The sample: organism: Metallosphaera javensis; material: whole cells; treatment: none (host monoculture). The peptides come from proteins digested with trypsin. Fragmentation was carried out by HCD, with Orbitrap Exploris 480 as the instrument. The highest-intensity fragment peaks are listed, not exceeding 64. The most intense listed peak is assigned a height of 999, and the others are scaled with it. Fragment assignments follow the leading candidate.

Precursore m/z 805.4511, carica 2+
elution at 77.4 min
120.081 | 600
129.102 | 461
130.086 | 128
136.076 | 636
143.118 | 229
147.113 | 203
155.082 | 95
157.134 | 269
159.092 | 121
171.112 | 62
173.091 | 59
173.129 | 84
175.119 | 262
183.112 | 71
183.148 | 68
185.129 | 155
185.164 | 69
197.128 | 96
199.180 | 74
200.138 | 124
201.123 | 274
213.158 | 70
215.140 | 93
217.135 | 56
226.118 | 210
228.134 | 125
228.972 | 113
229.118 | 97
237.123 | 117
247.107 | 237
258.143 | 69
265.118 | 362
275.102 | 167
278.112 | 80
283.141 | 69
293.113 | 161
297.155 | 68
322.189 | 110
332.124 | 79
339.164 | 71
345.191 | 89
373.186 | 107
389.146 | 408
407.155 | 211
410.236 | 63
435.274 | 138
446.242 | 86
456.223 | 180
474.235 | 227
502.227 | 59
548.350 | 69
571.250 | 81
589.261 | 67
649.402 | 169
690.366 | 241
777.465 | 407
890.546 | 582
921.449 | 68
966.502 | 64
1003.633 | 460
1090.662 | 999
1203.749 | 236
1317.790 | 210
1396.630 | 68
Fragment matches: 175.119 y(1); 322.189 y(2); 435.274 y(3); 548.350 y(4); 649.402 y(5); 777.465 y(6); 890.546 y(7); 1003.633 y(8); 1090.662 y(9); 1203.749 y(10); 1317.790 y(11); 293.113 b(2); 407.155 b(3); 275.102 b(2)-H2O; 389.146 b(3)-H2O; 502.227 b(4)-H2O; 589.261 b(5)-H2O; 265.118 a(2); 173.129 int. LS-CO; 183.112 int. LS-H2O; 197.128 int. TI-H2O; 200.138 int. NL-CO; 201.123 int. LS; 215.140 int. TI; 228.134 int. NL; 278.112 int. YN; 120.081 Imm-F; 136.076 Imm-Y
Peptide matches:
1) EYNLSLLQTILFR (0.99)
PTMs: none
Calculated mass: 1608.8875 Da
Mass error: +0.1 ppm
Bond coverage: 11 of 12
Observed mass: 1608.888 Da